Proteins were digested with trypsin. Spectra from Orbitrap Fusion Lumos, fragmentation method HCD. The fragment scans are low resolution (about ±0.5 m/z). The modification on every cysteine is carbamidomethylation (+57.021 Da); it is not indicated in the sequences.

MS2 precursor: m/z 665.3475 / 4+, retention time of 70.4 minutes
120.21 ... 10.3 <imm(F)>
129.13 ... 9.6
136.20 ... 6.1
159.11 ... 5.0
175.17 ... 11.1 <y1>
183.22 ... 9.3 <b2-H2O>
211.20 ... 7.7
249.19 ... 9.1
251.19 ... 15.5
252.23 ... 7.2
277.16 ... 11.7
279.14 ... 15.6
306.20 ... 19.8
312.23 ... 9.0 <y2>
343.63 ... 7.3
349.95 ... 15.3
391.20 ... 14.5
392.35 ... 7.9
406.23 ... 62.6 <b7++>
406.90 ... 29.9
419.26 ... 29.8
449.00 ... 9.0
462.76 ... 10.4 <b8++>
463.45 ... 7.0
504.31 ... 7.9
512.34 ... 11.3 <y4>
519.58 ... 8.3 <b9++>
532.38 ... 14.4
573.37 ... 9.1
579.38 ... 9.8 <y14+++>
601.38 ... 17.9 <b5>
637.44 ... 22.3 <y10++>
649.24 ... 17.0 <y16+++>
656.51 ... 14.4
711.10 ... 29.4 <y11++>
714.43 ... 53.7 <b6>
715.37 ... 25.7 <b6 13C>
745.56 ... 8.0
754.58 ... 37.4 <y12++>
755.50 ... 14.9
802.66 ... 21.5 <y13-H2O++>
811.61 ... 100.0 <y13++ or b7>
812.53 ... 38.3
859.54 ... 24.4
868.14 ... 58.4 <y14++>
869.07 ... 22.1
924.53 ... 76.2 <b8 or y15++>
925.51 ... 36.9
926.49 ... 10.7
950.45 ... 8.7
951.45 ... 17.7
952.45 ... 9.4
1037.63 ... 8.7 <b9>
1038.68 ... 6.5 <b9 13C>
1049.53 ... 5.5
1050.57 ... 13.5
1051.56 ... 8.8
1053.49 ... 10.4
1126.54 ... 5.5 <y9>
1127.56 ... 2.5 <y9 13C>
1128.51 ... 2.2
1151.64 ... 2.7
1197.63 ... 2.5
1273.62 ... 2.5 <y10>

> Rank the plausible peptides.
SIREDLPIINSFFKDDQQSLHR
Probability correct: 98%

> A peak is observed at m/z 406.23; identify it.
m/z 406.23: b7++, the first 7 residues (SIREDLP), charge 2+.

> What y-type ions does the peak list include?
y1, y2, y4, y9, y10, y11, y12, y14 and y16.

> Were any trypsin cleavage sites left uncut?
n = 2; after R3 and K14.

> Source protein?
Transport and Golgi organization protein 1 homolog (Mia3, Q8BI84), residues 898 to 919.